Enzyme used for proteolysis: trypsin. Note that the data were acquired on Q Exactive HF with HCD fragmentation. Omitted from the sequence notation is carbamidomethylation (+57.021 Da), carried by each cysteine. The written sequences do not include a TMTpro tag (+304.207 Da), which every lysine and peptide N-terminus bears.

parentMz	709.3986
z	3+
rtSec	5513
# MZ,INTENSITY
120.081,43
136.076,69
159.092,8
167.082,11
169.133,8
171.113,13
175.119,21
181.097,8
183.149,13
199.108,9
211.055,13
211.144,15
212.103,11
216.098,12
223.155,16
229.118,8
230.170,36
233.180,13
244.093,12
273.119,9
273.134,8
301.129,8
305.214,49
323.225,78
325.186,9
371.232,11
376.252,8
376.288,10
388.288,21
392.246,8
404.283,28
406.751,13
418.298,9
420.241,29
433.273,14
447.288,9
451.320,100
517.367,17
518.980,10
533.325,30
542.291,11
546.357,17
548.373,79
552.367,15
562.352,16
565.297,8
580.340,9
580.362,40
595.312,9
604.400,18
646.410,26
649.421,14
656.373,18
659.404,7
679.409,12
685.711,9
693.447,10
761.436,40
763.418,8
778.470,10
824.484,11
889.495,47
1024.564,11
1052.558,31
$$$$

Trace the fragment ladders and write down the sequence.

The 3+ precursor ion, m/z 709.3986, has neutral mass 2125.174 Da.

Beginning at water plus a proton (19.018), read the y ions from the C-terminus:
y1 451.320: +432.302 = K(+304.21)
y2 548.373: +97.053 = P
y4 824.484: +276.111 = maybe E + F; order not shown
Step from the last y ion to MH+: 1301.70 = a gap, not read here

b series read N-terminus first; origin at a proton (1.007):
b1 420.241: +419.234 = D with the terminal +304.21
b2 533.325: +113.084 = L/I
b3 646.410: +113.085 = L/I
b4 761.436: +115.026 = D
b5 889.495: +128.059 = Q
b6 1052.558: +163.063 = Y

From b 1052.558, y 824.484 and the neutral mass: 250.15 = maybe H + L/I; order not shown

Sequence with mass gaps: DLLDQY[250.15][276.111]PK. Leu and Ile weigh the same, so both are written L.

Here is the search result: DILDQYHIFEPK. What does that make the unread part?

The gap of 250.15 is HI, calculated 250.143.
The gap of 276.111 is FE, calculated 276.111.
Calculated mass 2125.170 Da; observed 2125.174 Da.

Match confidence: 99%
Labelled peaks: 451.320 = y(1) | 548.373 = y(2) | 824.484 = y(4) | 420.241 = b(1) | 533.325 = b(2) | 646.410 = b(3) | 761.436 = b(4) | 889.495 = b(5) | 1052.558 = b(6) | 595.312 = b(7)++ | 659.404 = y(3)-H2O | 392.246 = a(1) | 1024.564 = a(6) | 216.098 = int DQ-CO | 229.118 = int LD | 244.093 = int DQ | 273.134 = int YH-CO | 301.129 = int YH | 120.081 = F immonium | 136.076 = Y immonium | 305.214 = tag ion